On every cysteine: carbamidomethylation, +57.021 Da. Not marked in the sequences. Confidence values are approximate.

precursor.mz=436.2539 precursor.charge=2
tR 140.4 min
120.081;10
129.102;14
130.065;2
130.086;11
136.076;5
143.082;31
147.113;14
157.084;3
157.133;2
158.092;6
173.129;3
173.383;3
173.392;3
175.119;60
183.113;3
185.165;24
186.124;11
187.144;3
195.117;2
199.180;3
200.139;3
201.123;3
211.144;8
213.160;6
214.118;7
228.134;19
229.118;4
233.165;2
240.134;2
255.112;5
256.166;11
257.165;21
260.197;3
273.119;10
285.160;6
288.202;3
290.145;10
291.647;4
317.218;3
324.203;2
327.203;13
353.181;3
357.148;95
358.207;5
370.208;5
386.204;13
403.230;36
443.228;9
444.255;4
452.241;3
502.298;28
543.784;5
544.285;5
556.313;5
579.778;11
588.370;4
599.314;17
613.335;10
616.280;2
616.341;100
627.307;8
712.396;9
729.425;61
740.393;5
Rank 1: (carb)-VINVLDR
Probability: 0.85
Modified residues: carbamylation on the N-terminus | Formula: C37H66N12O12 | Calculated monoisotopic mass: 870.4923 Da | Precursor error: +1.1 ppm | Precursor neutral mass: 870.493 Da | Order not fixed by the main ion series: none
Labelled peaks: y5 at 616.341, y6 at 729.425, y1 at 175.119, y3 at 403.230, b1 at 143.082, y4 at 502.298, internal VL-CO at 185.165, internal IN at 228.134, y5-NH3 at 599.314, y3-NH3 at 386.204, internal INV at 327.203, internal NV-CO at 186.124, b2 at 256.166, y2 at 290.145, y2-NH3 at 273.119, y6-NH3 at 712.396, internal NV at 214.118, internal VL at 213.160, y1-NH3 at 158.092, b3 at 370.208, internal LD at 229.118, b3-NH3 at 353.181, internal LD-CO at 201.123, internal IN-CO at 200.139

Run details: Recorded for this sample: organism: human gut microbiota; material: fecal microbes (stool). Digest: trypsin. Acquired on Orbitrap Fusion with HCD.